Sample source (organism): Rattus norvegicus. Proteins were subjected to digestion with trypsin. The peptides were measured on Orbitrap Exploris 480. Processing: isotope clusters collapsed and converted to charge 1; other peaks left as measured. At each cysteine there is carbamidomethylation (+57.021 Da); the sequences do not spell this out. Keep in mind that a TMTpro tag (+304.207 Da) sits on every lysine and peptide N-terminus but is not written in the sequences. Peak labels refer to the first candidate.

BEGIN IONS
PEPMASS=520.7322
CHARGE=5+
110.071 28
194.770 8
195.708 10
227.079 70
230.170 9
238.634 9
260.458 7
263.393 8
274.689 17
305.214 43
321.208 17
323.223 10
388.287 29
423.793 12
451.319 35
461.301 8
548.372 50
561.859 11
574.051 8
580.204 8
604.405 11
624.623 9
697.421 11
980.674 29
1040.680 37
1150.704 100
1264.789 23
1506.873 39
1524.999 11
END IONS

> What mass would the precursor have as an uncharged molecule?
The m/z less the proton mass (1.00728), all multiplied by 5, is 2598.625 Da.

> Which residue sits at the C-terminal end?
Lysine (K)

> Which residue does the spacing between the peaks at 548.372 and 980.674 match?
Observed difference: 432.302. Matching residue: lysine (K) with a TMTpro tag. Residue mass: 432.302.

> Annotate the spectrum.
* 1150.704 = b5
* 548.372 = y2
* 305.214 = cleaved tag
* 1506.873 = b8
* 451.319 = y1
* 980.674 = y3
* 274.689 = y2++
* 604.405 = y5++

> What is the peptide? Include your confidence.
LKNGELENIKPK [confident]

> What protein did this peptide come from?
Platelet-activating factor acetylhydrolase IB subunit alpha2 (Pafah1b2, O35264), residues 85 to 96.

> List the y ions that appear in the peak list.
y1, y2, y3 and y5.

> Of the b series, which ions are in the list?
b5 and b8.

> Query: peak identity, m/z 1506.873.
Peak m/z 1506.873 -> b8: the first 8 residues (LKNGELEN), charge 1+.